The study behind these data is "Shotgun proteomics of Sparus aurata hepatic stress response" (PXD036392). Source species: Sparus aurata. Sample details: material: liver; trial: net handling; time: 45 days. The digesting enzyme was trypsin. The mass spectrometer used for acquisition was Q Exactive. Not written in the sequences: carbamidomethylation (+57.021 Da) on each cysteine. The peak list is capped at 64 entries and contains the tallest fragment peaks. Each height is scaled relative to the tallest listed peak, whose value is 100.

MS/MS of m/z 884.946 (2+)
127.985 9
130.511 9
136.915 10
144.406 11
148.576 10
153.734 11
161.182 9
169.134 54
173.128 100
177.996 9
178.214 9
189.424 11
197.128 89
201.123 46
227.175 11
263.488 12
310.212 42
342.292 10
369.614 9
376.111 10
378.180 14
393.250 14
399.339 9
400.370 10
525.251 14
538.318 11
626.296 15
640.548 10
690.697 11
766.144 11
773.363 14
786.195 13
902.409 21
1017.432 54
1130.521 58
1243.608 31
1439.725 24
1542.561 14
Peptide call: SLEPVILDEFTFCAK
Confidence in the match: 0.99
Modifications: only the fixed ones; Calculated mass: 1767.8753 Da; Explained intensity: 71%; Source protein: Cytochrome P450, family 2, subfamily P, polypeptide 6 (LOC115591593, A0A671V956); Protein positions: 179-193; Organism: Sparus aurata; Residues the ladder does not order: S1-L2, P4-V5, C13-K15
Ion assignments: 169.134 = int PV-CO, 173.128 = a2, 197.128 = int PV, 201.123 = b2, 227.175 = int IL, 310.212 = int PVI, 378.180 = y3, 525.251 = y4, 626.296 = y5, 773.363 = y6, 902.409 = y7, 1017.432 = y8, 1130.521 = y9, 1243.608 = y10, 1439.725 = y12